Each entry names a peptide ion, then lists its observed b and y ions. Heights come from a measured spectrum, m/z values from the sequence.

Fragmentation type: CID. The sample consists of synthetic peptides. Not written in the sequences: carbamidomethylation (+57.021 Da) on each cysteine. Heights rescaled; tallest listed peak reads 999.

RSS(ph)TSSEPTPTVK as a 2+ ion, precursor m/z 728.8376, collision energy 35
244.140 30 b2
246.181 60 y2
347.229 30 y3
429.732 10 y8(2+)
444.282 599 y4
507.200 20 b9(2+)
512.186 30 b4
545.329 50 y5
555.727 30 b10(2+)
599.219 20 b5
606.251 30 b11(2+)
607.271 60 y11(2+)
642.382 999 y6
650.787 20 y12(2+)
655.785 150 b12(2+)
686.250 30 b6
771.425 80 y7
815.293 390 b7
858.457 130 y8
945.489 130 y9
1013.394 130 b9
1046.536 30 y10
1211.494 20 b11
1213.535 60 y11
1300.567 10 y12
1310.562 80 b12

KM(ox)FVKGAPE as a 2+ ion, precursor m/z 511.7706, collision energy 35
245.113 999 y2
276.138 55 b2
354.199 37 b6(2+)
374.205 55 y7(2+)
389.718 19 b7(2+)
438.244 185 b8(2+)
447.723 148 y8(2+)
501.267 130 y5
522.274 55 b4
600.335 92 y6
650.369 259 b5
747.404 351 y7
778.428 647 b7
894.439 666 y8

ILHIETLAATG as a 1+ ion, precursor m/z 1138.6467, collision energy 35
364.234 20 b3
477.318 20 b4
606.361 40 b5
707.409 90 b6
820.493 300 b7
891.530 659 b8
912.479 30 y9
962.567 999 b9
1063.615 869 b10

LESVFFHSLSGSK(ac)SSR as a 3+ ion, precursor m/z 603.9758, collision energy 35
243.134 110 b2
330.166 20 b3
332.175 20 y6(2+)
349.183 50 y3
375.691 30 y7(2+)
430.719 10 b7(2+)
519.289 20 y4
530.777 30 b9(2+)
544.278 30 y10(2+)
574.293 30 b10(2+)
576.303 40 b5
617.812 50 y11(2+)
663.342 60 y6
691.347 190 y12(2+)
723.371 20 b6
731.372 20 b13(2+)
740.881 40 y13(2+)
750.374 90 y7
784.397 999 y14(2+)
818.404 10 b15(2+)
848.918 90 y15(2+)
1060.546 20 b9

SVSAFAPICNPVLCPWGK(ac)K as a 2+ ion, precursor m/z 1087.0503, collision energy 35
374.240 60 y3
492.245 30 b5
560.319 20 y4
563.282 50 b6
563.807 20 y9(2+)
657.372 430 y5
660.335 20 b7
700.844 20 y11(2+)
757.386 10 y12(2+)
773.419 40 b8
805.913 619 y13(2+)
817.403 519 y6
841.431 220 y14(2+)
914.966 140 y15(2+)
930.487 250 y7
933.450 50 b9
950.484 90 y16(2+)
994.000 200 y17(2+)
1013.997 40 b18(2+)
1029.555 60 y8
1043.534 100 y18(2+)
1047.493 140 b10
1126.608 350 y9
1144.546 20 b11
1240.651 190 y10
1243.614 90 b12
1356.698 170 b13
1400.681 240 y11
1513.765 40 y12
1516.729 160 b14
1610.818 999 y13
1613.781 50 b15
1681.855 170 y14
1799.861 50 b16
1828.924 20 y15

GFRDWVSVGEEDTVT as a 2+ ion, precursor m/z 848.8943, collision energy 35
361.198 32 b3
476.225 43 b4
564.251 32 y5
631.794 75 b11(2+)
662.305 140 b5
689.307 32 b12(2+)
693.294 21 y6
739.831 483 b13(2+)
746.849 11 y13(2+)
750.315 193 y7
761.373 999 b6
789.365 978 b14(2+)
820.384 32 y14(2+)
936.416 430 y9
947.473 956 b8
1004.495 64 b9
1035.484 43 y10
1133.537 183 b10
1221.563 21 y11
1262.580 107 b11
1377.607 86 b12
1478.655 75 b13

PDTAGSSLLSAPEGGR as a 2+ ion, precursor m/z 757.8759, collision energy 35
213.087 10 b2
289.162 90 y3
314.135 70 b3
385.172 50 b4
418.204 20 y4
442.193 70 b5
493.767 20 y10(2+)
515.257 999 y5
529.225 70 b6
537.283 20 y11(2+)
586.294 569 y6
601.312 10 y13(2+)
616.257 50 b7
651.836 50 y14(2+)
673.326 999 y7
709.350 40 y15(2+)
729.341 190 b8
786.410 729 y8
842.425 250 b9
899.495 280 y9
929.457 200 b10
986.527 310 y10
1000.495 210 b11
1073.559 150 y11
1130.580 330 y12
1201.617 100 y13
1226.590 40 b13
1302.665 70 y14
1340.633 20 b15
1417.692 10 y15

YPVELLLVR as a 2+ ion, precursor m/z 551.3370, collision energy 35
175.119 40 y1
261.123 140 b2
274.187 70 y2
360.192 80 b3
387.271 190 y3
421.279 50 y7(2+)
469.805 999 y8(2+)
489.234 100 b4
500.355 270 y4
602.318 70 b5
613.440 260 y5
715.403 90 b6
742.482 500 y6
828.487 50 b7
841.551 539 y7
927.555 40 b8
938.603 70 y8